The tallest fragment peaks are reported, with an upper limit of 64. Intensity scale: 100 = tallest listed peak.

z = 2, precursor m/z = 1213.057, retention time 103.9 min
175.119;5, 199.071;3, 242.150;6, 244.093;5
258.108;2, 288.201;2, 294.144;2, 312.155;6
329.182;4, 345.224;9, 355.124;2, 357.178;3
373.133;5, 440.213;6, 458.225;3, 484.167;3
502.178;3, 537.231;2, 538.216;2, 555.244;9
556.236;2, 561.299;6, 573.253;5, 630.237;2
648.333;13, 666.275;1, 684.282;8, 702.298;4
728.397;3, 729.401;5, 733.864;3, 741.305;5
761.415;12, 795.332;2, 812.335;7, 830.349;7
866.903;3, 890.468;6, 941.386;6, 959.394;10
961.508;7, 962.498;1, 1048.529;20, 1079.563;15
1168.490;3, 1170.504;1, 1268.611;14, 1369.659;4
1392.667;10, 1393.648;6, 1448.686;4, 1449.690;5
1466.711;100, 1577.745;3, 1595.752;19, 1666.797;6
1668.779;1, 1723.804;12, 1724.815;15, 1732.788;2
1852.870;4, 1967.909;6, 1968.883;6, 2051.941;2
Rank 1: ESLQDEGAEPTGYSAELSSEGIR
Confidence in the match: very strong, 99%
Lower-ranked matches: none
Modified residues: none | Theoretical neutral mass: 2424.0929 Da | Explained intensity: 83% | Protein: Ezrin (EZR, P15311) | Protein positions: 487-509 | Residues the ladder does not order: E1-Q4, G12-Y13, S19-E20
Interpreted peaks:
175.119 y1
199.071 b2-H2O
242.150 int. LQ
244.093 int. QD
258.108 int. EGA
288.201 y2
312.155 b3-H2O
329.182 int. SLQ
345.224 y3
355.124 int. QDE-H2O
357.178 int. LQD
373.133 int. QDE
440.213 b4-H2O
458.225 b4
555.244 b5-H2O
561.299 y5
573.253 b5
648.333 y6
684.282 b6-H2O
702.298 b6
733.864 y14++
741.305 b7-H2O
761.415 y7
812.335 b8-H2O
830.349 b8
890.468 y8
941.386 b9-H2O
959.394 b9
961.508 y9
1048.529 y10
1268.611 y12
1369.659 y13
1448.686 y14-H2O
1449.690 y14-NH3
1466.711 y14
1577.745 y15-H2O
1595.752 y15
1666.797 y16
1723.804 y17
1724.815 y17 iso1
1852.870 y18
1967.909 y19

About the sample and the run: Material from Homo sapiens was analysed. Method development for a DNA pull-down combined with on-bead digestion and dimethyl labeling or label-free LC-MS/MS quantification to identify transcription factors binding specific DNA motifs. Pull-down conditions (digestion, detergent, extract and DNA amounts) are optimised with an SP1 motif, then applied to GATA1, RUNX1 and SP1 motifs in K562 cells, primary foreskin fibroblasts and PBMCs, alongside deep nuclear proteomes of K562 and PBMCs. The peptide ions were fragmented by HCD.